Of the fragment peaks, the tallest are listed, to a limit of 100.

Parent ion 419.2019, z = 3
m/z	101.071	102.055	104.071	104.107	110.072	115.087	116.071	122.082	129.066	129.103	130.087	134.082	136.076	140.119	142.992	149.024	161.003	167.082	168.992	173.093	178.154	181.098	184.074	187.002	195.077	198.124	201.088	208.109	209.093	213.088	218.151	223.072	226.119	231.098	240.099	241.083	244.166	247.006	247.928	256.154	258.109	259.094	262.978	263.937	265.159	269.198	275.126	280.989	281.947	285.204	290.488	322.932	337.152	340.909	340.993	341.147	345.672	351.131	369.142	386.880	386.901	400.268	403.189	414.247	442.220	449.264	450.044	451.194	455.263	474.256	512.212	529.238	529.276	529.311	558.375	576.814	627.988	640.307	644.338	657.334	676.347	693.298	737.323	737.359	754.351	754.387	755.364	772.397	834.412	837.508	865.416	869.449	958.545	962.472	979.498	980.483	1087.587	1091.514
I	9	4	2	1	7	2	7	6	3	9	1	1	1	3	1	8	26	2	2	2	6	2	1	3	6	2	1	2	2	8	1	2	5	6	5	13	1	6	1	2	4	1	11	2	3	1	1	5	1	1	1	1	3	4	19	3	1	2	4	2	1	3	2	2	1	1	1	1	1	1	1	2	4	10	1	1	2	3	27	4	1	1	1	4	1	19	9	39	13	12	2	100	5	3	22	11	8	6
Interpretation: EEQPQDERKP
Assignment confidence: 0.99
Not ruled out: none close
Monoisotopic mass: 1254.5840 Da | Error: -0.1 ppm | Backbone bonds with an ion: 8 of 9 | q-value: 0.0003 | Species: Homo sapiens | Order not fixed by the main ion series: none
What each peak is:
y1: 116.071
y2: 244.166
y3: 400.268
y4: 529.311
y4++: 265.159
y5: 644.338
y6: 772.397
y7: 869.449
y7+++: 290.488
b2: 259.094
y4-H2O++: 256.154
y6-H2O: 754.387
y6-NH3: 755.364
y8-H2O: 979.498
y8-NH3: 980.483
b2-H2O: 241.083
b3-H2O: 369.142
a1: 102.055
a2: 231.098
internal-QP-CO: 198.124
internal-QP: 226.119
internal-EQ-H2O: 240.099
internal-EQ: 258.109
internal-RK: 285.204
internal-PQD: 341.147
internal-ERK: 414.247
internal-QDER: 529.238
internal-DERK: 529.276
immonium Q: 101.071

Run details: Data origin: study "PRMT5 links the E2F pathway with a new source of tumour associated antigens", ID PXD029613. The sample comes from Homo sapiens. Recorded for this sample: strain: HCT116; material: colon cancer cells. The peptides were analyzed without enzymatic digestion. The experiment used Orbitrap Fusion Lumos as its mass spectrometer.